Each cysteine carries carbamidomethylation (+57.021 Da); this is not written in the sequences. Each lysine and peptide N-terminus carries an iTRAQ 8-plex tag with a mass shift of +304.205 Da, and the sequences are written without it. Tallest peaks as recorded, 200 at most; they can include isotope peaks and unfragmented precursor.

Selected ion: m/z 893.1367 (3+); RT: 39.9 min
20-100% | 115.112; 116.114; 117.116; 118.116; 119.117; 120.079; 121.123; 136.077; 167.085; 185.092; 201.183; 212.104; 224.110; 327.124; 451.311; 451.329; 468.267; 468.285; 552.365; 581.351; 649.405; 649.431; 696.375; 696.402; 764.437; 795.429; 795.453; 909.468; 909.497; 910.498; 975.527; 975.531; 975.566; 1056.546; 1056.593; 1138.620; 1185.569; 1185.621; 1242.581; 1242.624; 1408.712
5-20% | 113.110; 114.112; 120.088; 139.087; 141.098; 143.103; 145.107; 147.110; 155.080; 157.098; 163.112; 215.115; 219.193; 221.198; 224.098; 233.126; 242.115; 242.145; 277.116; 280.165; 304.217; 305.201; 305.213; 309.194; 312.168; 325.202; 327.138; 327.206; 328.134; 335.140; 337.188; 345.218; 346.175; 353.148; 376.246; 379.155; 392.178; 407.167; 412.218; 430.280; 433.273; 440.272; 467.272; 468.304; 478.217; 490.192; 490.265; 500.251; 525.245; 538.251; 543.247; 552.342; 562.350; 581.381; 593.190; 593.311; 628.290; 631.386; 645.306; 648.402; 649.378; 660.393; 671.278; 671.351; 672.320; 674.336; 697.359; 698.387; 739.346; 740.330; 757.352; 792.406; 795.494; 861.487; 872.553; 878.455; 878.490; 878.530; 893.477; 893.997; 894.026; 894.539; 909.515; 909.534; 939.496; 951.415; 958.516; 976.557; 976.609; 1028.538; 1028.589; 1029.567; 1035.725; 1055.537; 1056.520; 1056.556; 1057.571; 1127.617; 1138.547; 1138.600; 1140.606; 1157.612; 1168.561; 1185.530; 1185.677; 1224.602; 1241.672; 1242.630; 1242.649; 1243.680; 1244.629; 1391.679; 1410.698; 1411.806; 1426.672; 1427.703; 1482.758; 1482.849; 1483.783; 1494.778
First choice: YIDVNFEGPSLYPNDPTK
Estimated confidence: very high, 99%
Modifications: only the fixed ones; Theoretical neutral mass: 2676.3897 Da; Precursor error: -0.5 ppm; Cleavages seen: 15 of 17; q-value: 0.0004; Source protein: glutathione transferase (Ahy_B06g082149, A0A444YMV2); Species: Arachis hypogaea
Fragment annotation: 451.311: y(1)+ | 552.365: y(2)+ | 649.431: y(3)+ | 764.437: y(4)+ | 878.490: y(5)+ | 975.531: y(6)+ | 1138.600: y(7)+ | 468.285: b(1)+ | 581.351: b(2)+ | 696.375: b(3)+ | 795.453: b(4)+ | 909.497: b(5)+ | 1056.556: b(6)+ | 1185.621: b(7)+ | 1242.624: b(8)+ | 958.516: y(6)-NH3+ | 1168.561: b(7)-NH3+ | 1224.602: b(8)-H2O+ | 1408.712: b(10)-H2O+ | 440.272: a(1)+ | 1157.612: a(7)+ | 242.115: int GPS | 490.192: int YPND | 136.077: imm(Y) | 305.213: cleaved tag | 113.110: reporter | 114.112: reporter | 115.112: reporter | 116.114: reporter | 117.116: reporter | 118.116: reporter | 119.117: reporter | 121.123: reporter

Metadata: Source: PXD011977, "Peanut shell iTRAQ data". Species of origin: Arachis hypogaea. Experimental condition: run type: fraction series; material: shell; extract: high-pH reversed-phase peptide fraction; itraq channels: mixed treatment conditions. The digest was prepared with trypsin. Analysis was carried out on TripleTOF 5600.